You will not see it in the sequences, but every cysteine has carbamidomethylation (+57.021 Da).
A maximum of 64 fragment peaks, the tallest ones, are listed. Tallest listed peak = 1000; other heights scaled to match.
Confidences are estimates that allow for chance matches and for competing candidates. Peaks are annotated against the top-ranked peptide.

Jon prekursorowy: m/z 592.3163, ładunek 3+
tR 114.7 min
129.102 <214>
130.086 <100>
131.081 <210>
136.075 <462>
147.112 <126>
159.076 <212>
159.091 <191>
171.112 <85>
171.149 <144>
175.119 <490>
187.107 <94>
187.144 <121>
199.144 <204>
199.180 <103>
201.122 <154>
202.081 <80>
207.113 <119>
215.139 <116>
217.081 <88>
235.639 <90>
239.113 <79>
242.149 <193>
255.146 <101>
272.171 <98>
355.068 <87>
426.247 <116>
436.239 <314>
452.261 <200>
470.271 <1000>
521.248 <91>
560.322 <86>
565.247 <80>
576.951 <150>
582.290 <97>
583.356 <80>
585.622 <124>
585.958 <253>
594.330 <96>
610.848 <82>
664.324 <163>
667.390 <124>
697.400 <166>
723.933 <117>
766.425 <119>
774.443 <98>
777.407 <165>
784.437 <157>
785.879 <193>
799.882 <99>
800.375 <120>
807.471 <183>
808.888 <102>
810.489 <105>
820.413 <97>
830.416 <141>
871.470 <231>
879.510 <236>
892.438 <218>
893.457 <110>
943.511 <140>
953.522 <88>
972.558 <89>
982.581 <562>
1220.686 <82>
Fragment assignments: y1 at 175.119, y4^2 at 235.639, y2-NH3 at 255.146, y2 at 272.171, y4-H2O at 452.261, y4 at 470.271, y5 at 583.356, b7 at 664.324, y6 at 697.400, y7-H2O at 766.425, b8 at 777.407, y7 at 784.437, b9 at 892.438
Plausible peptides:
1) DPSPGPLIDVSNIPTPR 99%
Mods: none
Calculated mass: 1773.9261 Da
Error: +0.5 ppm
Explained intensity: 29%
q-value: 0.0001
Protein: Exocyst complex component 4 (Exoc4, O35382)
Position in protein: 224-240
Species: Mus musculus
Residues whose order the peaks leave open: D1-L7, P14-T15

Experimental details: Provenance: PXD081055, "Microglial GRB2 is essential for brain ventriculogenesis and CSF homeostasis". Material from Mus musculus was analysed. Sample details: material: whole brain; genotype: microglia-specific Grb2 knockout (Cx3cr1-Cre Grb2 fl/fl); health: hydrocephalus. Digestion enzyme: trypsin. Fragmentation: HCD; instrument: Q Exactive Plus.